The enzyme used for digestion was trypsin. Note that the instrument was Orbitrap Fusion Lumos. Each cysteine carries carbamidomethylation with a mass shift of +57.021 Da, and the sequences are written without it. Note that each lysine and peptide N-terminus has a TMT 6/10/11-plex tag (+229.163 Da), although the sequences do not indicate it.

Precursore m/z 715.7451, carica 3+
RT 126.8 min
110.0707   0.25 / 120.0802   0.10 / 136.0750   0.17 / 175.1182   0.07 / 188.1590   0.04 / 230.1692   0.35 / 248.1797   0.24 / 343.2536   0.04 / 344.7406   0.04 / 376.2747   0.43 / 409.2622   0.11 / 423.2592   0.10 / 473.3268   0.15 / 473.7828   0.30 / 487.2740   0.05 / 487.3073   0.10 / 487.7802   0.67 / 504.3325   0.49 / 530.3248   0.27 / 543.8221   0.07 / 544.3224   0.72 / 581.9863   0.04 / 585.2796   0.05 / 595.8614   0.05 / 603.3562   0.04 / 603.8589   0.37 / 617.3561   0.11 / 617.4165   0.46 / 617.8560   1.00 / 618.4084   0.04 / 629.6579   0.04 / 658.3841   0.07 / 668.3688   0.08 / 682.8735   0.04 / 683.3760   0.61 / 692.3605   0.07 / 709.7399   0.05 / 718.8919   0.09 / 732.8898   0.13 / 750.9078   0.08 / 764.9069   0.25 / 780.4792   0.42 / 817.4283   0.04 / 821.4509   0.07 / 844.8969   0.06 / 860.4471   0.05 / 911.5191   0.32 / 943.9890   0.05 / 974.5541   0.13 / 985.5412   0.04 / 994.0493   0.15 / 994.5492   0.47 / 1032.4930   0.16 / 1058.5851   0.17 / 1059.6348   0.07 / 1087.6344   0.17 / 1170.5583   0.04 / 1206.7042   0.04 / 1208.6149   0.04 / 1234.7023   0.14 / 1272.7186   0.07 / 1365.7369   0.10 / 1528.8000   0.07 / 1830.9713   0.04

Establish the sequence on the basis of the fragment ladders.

The 3+ precursor at m/z 715.7451 corresponds to a neutral mass of 2144.213 Da.

y series, C-terminal end first, starting from the mass of water plus a proton (19.018):
y1 376.2747: +357.2569 = K(+229.16)
y2 504.3325: +128.0578 = Q
y3 617.4165: +113.0840 = L/I
y4 780.4792: +163.0627 = Y
y5 911.5191: +131.0399 = M
y6 1058.5851: +147.0660 = F
Taking the last y ion from MH+ leaves 1086.64 = a gap that this step does not resolve

From a start of one proton (1.007), the b ions read from the N-terminal end:
b 974.5541: +973.5468 = a gap that this step does not resolve
b 1087.6344: +113.0803 = L/I
b 1234.7023: +147.0679 = F
b 1365.7369: +131.0346 = M
b 1528.8000: +163.0631 = Y
Step from the final b ion to the whole peptide (MH+ - H2O): 598.41 = a gap that this step does not resolve

Partial sequence: <gap 973.5468>LFMYLQK. L is written for L/I.

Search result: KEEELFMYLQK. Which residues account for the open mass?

The gap of 973.5468 is [TMT6plex]-K[TMT6plex]EEE, calculated 973.549.
Total: 2144.216 Da calculated, 2144.213 Da from the precursor.

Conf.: 0.99
What each peak is: 617.8560 b6 2+, 544.3224 b5 2+, 487.7802 b4 2+, 683.3760 b7 2+, 504.3325 y2, 617.4165 y3, 376.2747 y1, 780.4792 y4, 230.1692 cleaved tag, 911.5191 y5, 764.9069 b8 2+, 1058.5851 y6, 1087.6344 b5, 136.0750 imm(Y), 1234.7023 b6, 974.5541 b4, 423.2592 b3 2+, 1365.7369 b7, 487.3073 y2-NH3, 120.0802 imm(F), 821.4509 b9 2+, 1059.6348 a5, 1528.8000 b8, 709.7399 precursor-H2O 3+, 1206.7042 a6